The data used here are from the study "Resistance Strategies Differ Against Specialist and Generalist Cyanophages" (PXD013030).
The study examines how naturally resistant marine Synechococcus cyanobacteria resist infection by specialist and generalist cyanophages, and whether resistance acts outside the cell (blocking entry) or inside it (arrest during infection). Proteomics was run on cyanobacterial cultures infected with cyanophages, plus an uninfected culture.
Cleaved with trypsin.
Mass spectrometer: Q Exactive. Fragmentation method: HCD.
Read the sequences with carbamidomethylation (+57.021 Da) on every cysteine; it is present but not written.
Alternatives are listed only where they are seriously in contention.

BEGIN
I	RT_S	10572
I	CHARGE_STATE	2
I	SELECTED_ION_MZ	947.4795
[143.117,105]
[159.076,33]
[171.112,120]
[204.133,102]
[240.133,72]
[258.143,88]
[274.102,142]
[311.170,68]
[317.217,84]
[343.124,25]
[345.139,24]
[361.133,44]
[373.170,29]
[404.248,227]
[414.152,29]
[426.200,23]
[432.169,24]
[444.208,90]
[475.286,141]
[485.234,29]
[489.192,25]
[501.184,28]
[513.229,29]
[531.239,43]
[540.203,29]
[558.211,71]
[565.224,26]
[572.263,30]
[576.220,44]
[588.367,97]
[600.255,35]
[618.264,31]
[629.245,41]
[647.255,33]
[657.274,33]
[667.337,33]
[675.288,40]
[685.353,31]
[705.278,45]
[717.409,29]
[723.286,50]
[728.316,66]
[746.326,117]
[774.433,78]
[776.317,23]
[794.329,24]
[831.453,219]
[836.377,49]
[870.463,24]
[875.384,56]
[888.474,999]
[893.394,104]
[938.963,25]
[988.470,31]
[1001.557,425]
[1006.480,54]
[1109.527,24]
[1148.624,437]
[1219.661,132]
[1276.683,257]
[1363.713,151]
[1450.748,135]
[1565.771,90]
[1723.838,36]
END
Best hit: no reliable match
Measured neutral mass: 1892.944 Da